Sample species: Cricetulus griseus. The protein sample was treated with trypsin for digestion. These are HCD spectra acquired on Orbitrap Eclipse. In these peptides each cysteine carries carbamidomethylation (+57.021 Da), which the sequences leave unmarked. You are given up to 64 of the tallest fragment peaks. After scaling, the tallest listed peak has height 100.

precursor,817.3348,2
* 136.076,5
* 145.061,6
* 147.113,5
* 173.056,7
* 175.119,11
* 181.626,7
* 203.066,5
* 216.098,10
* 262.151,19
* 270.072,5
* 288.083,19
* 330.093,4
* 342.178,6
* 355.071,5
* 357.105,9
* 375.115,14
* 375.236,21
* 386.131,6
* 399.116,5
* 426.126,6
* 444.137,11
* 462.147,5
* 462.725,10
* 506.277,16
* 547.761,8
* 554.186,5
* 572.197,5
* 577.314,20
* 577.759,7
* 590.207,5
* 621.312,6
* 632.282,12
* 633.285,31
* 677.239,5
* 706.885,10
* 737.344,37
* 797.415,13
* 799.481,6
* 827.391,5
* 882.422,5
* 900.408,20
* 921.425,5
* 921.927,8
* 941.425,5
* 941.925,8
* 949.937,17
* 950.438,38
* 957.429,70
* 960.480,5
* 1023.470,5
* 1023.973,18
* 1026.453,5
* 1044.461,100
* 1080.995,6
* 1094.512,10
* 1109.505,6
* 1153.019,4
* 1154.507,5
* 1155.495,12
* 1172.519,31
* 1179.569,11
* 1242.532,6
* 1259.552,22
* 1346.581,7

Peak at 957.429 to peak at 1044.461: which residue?
A residue mass of 87.032, that of serine (S), matches the observed gap of 87.032.

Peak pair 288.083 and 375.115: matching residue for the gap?
They sit 87.032 apart, and that matches serine (S) (residue mass 87.032).

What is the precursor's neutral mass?
That works out to 1632.655 Da: (m/z − 1.00728) × 2.

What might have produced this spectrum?
DGDSSQSGYCAMLSR [99%]

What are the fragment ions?
mz,ion
1044.461,y9
957.429,y8
737.344,y6
1172.519,y10
1259.552,y11
375.236,y3
900.408,y7
577.314,y5
262.151,y2
288.083,b3
506.277,y4
375.115,b4
1155.495,y10-NH3
175.119,y1
444.137,b5-H2O
216.098,int(SQ)
357.105,b4-H2O
173.056,b2
1346.581,y12
577.759,y10-H2O^2
145.061,a2
1242.532,y11-NH3
136.076,Imm-Y
462.147,b5
1026.453,y9-H2O
203.066,int(DS)
677.239,b7
572.197,b6-H2O
270.072,b3-H2O
590.207,b6
1154.507,y10-H2O

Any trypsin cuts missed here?
None.

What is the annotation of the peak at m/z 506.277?
For m/z 506.277, the assignment is y4: the last 4 residues (MLSR), charge 1+.

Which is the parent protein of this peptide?
Complex I intermediate-associated protein 30, mitochondrial (Ndufaf1, G3H103), residues 175 to 189.

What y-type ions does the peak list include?
y1, y2, y3, y4, y5, y6, y7, y8, y9, y10, y11 and y12.